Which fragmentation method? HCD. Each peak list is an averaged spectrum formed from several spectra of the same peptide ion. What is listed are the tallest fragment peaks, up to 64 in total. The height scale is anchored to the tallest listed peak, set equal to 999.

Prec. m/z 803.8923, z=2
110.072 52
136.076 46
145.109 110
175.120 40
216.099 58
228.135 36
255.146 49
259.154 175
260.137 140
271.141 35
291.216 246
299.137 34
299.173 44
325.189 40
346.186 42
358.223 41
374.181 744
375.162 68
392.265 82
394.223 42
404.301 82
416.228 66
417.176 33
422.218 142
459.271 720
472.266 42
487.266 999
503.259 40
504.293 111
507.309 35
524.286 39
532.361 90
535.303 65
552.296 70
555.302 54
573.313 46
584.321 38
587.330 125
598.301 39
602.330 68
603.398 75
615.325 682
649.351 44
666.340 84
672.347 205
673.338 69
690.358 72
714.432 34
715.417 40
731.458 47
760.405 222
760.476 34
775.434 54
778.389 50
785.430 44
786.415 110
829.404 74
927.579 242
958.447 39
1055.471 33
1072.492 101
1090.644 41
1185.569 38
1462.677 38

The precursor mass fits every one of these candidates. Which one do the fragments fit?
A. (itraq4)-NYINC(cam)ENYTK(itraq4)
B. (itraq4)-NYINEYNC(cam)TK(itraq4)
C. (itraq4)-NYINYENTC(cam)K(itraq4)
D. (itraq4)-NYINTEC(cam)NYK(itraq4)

Answer: B, (itraq4)-NYINEYNC(cam)TK(itraq4). How many b and y ions match? 9 for A, 13 for B, 11 for C and 8 for D.

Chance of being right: 99%
Peak identities:
- 291.216: y1
- 259.154: b1
- 422.218: b2
- 145.109: tag ion
- 1072.492: y7
- 666.340: y4
- 392.265: y2
- 829.404: y5
- 552.296: y3
- 535.303: b3
- 778.389: b5
- 136.076: immonium Y
- 649.351: b4
- 394.223: a2
- 958.447: y6
- 1185.569: y8
- 507.309: a3